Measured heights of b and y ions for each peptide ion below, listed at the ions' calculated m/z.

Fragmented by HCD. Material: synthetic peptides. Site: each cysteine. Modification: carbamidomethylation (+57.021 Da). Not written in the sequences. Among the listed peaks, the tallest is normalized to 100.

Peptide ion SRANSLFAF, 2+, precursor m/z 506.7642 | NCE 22
> 847.442 | 83 = b8+
> 776.405 | 100 = b7+
> 629.337 | 44 = b6+
> 584.308 | 1 = y5+
> 516.253 | 4 = b5+
> 497.276 | 1 = y4+
> 429.220 | 2 = b4+
> 424.225 | 26 = b8++
> 388.706 | 26 = b7++
> 384.192 | 10 = y3+
> 315.178 | 7 = b3+
> 315.172 | 7 = b6++
> 244.140 | 1 = b2+
> 237.123 | 61 = y2+
> 166.086 | 68 = y1+

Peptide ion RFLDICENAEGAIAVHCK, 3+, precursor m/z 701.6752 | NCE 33
> 1376.626 | 17 = b12+
> 1169.573 | 13 = y11+
> 1119.525 | 16 = b9+
> 1055.530 | 19 = y10+
> 1048.488 | 40 = b8+
> 984.493 | 33 = y9+
> 934.445 | 58 = b7+
> 855.451 | 78 = y8+
> 830.412 | 9 = b15++
> 805.403 | 55 = b6+
> 798.429 | 13 = y7+
> 727.392 | 44 = y6+
> 645.372 | 92 = b5+
> 624.788 | 13 = b10++
> 614.308 | 60 = y5+
> 560.266 | 58 = b9++
> 543.271 | 45 = y4+
> 532.288 | 100 = b4+
> 444.202 | 89 = y3+
> 417.261 | 16 = b3+
> 323.190 | 8 = b5++
> 307.143 | 44 = y2+
> 147.113 | 58 = y1+

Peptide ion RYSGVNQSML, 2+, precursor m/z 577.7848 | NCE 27
> 1023.468 | 39 = b9+
> 892.427 | 100 = b8+
> 805.395 | 46 = b7+
> 677.337 | 37 = b6+
> 563.294 | 44 = b5+
> 464.225 | 8 = b4+
> 446.717 | 40 = b8++
> 403.201 | 21 = b7++
> 350.174 | 10 = y3+
> 339.172 | 8 = b6++
> 282.150 | 6 = b5++
> 263.142 | 32 = y2+
> 132.102 | 22 = y1+

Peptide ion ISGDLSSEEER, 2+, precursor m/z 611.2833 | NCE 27
> 1108.475 | 86 = y10+
> 1047.448 | 1 = b10+
> 1021.443 | 87 = y9+
> 964.422 | 13 = y8+
> 918.405 | 1 = b9+
> 849.395 | 36 = y7+
> 789.362 | 1 = b8+
> 736.311 | 100 = y6+
> 660.320 | 1 = b7+
> 649.279 | 42 = y5+
> 573.288 | 3 = b6+
> 562.247 | 9 = y4+
> 554.741 | 15 = y10++
> 511.225 | 3 = y9++
> 486.256 | 10 = b5+
> 482.715 | 1 = y8++
> 433.204 | 8 = y3+
> 425.201 | 3 = y7++
> 373.172 | 54 = b4+
> 368.659 | 1 = y6++
> 304.162 | 9 = y2+
> 258.145 | 3 = b3+
> 201.123 | 59 = b2+
> 175.119 | 6 = y1+

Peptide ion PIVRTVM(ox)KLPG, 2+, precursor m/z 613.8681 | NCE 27
> 1054.644 | 41 = b9+
> 1016.592 | 1 = y9+
> 941.560 | 10 = b8+
> 813.465 | 5 = b7+
> 666.430 | 2 = b6+
> 576.352 | 6 = b10++
> 527.826 | 100 = b9++
> 471.284 | 34 = b8++
> 414.271 | 1 = y4+
> 407.236 | 3 = b7++
> 286.176 | 9 = y3+
> 211.144 | 3 = b2+
> 173.092 | 83 = y2+

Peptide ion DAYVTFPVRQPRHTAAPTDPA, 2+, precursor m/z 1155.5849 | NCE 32
> 1177.600 | 1 = b10+
> 1133.570 | 3 = y11+
> 1098.071 | 7 = y20++
> 1062.553 | 100 = y19++
> 1062.535 | 100 = b19++
> 1049.542 | 1 = b9+
> 1005.021 | 10 = b18++
> 905.971 | 1 = b16++
> 870.452 | 1 = b15++
> 834.934 | 1 = b14++
> 807.429 | 1 = y15++
> 784.410 | 1 = b13++
> 715.881 | 1 = b12++
> 550.251 | 1 = b5+
> 500.235 | 1 = y5+
> 449.203 | 1 = b4+
> 350.135 | 3 = b3+
> 187.108 | 1 = y2+

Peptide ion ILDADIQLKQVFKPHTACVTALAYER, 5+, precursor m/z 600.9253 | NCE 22
> 1175.633 | 2 = b21++
> 1089.591 | 1 = b19++
> 1040.056 | 1 = b18++
> 882.493 | 1 = b8+
> 823.431 | 11 = y7+
> 821.786 | 4 = b22+++
> 784.091 | 30 = b21+++
> 769.409 | 5 = b7+
> 760.412 | 19 = b20+++
> 726.729 | 15 = b19+++
> 722.383 | 39 = y6+
> 693.707 | 22 = b18+++
> 692.895 | 1 = b12++
> 651.346 | 50 = y5+
> 641.350 | 2 = b6+
> 640.363 | 1 = b17+++
> 619.361 | 5 = b11++
> 569.827 | 3 = b10++
> 538.262 | 100 = y4+
> 528.266 | 2 = b5+
> 467.225 | 62 = y3+
> 461.753 | 1 = y8++
> 413.239 | 2 = b4+
> 412.219 | 4 = y7++
> 361.695 | 5 = y6++
> 342.202 | 5 = b3+
> 326.177 | 24 = y5++
> 304.162 | 8 = y2+
> 269.635 | 10 = y4++
> 234.116 | 5 = y3++
> 227.175 | 33 = b2+
> 175.119 | 3 = y1+

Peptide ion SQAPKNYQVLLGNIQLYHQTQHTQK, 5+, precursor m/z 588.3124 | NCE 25
> 1016.516 | 10 = b9+
> 1011.050 | 4 = y17++
> 961.516 | 19 = y16++
> 917.448 | 13 = b8+
> 904.974 | 51 = y15++
> 848.432 | 100 = y14++
> 819.921 | 15 = y13++
> 789.389 | 8 = b7+
> 766.406 | 4 = b20+++
> 762.900 | 17 = y12++
> 707.378 | 16 = b13++
> 706.357 | 45 = y11++
> 674.369 | 14 = y17+++
> 642.328 | 32 = y10++
> 641.346 | 26 = y16+++
> 641.337 | 26 = y5+
> 626.326 | 4 = b6+
> 621.846 | 5 = b11++
> 603.652 | 47 = y15+++
> 585.786 | 14 = y9++
> 565.957 | 27 = y14+++
> 565.304 | 14 = b10++
> 546.950 | 6 = y13+++
> 513.278 | 3 = y4+
> 508.935 | 10 = y12+++
> 508.762 | 23 = b9++
> 504.254 | 9 = y8++
> 459.227 | 26 = b8++
> 395.198 | 6 = b7++
> 287.135 | 27 = b3+
> 275.171 | 3 = y2+
> 216.098 | 59 = b2+

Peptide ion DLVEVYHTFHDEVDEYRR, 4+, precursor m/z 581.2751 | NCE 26
> 997.953 | 1 = y15++
> 966.464 | 1 = y7+
> 933.432 | 3 = y14++
> 914.905 | 1 = b15++
> 883.898 | 5 = y13++
> 850.384 | 1 = b14++
> 802.366 | 6 = y12++
> 738.353 | 1 = y5+
> 736.355 | 1 = y17+++
> 733.837 | 8 = y11++
> 719.361 | 1 = b6+
> 698.661 | 100 = y16+++
> 683.313 | 3 = y10++
> 665.638 | 73 = y15+++
> 622.624 | 24 = y14+++
> 621.301 | 1 = b10++
> 610.272 | 1 = b15+++
> 609.779 | 3 = y9++
> 589.601 | 17 = y13+++
> 556.298 | 1 = b5+
> 552.772 | 3 = b9++
> 541.249 | 2 = y8++
> 535.246 | 8 = y12+++
> 494.283 | 1 = y3+
> 489.560 | 1 = y11+++
> 483.736 | 4 = y7++
> 457.229 | 3 = b4+
> 455.878 | 1 = y10+++
> 419.214 | 2 = y6++
> 406.855 | 1 = y9+++
> 369.680 | 1 = y5++
> 328.187 | 9 = b3+
> 312.167 | 6 = y4++
> 247.645 | 5 = y3++
> 229.118 | 42 = b2+
> 175.119 | 1 = y1+

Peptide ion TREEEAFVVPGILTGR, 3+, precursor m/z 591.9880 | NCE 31
> 1215.600 | 1 = b11+
> 1061.526 | 21 = b9+
> 962.458 | 43 = b8+
> 911.567 | 2 = y9+
> 863.389 | 37 = b7+
> 812.499 | 8 = y8+
> 716.321 | 13 = b6+
> 713.430 | 100 = y7+
> 645.284 | 2 = b5+
> 616.378 | 17 = y6+
> 559.356 | 5 = y5+
> 531.267 | 1 = b9++
> 516.241 | 1 = b4+
> 481.733 | 3 = b8++
> 446.272 | 9 = y4+
> 432.198 | 5 = b7++
> 406.753 | 2 = y8++
> 358.664 | 2 = b6++
> 357.219 | 43 = y7++
> 333.188 | 5 = y3+
> 232.140 | 2 = y2+
> 175.119 | 1 = y1+

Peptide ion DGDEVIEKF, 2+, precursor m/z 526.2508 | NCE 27
> 936.467 | 3 = y8+
> 886.415 | 3 = b8+
> 879.446 | 17 = y7+
> 764.419 | 27 = y6+
> 758.320 | 11 = b7+
> 635.376 | 54 = y5+
> 629.278 | 15 = b6+
> 536.308 | 100 = y4+
> 516.194 | 49 = b5+
> 468.737 | 1 = y8++
> 443.711 | 1 = b8++
> 440.227 | 3 = y7++
> 423.224 | 52 = y3+
> 417.125 | 61 = b4+
> 382.713 | 1 = y6++
> 318.192 | 1 = y5++
> 294.181 | 75 = y2+
> 288.083 | 63 = b3+
> 268.658 | 1 = y4++
> 173.056 | 33 = b2+
> 166.086 | 41 = y1+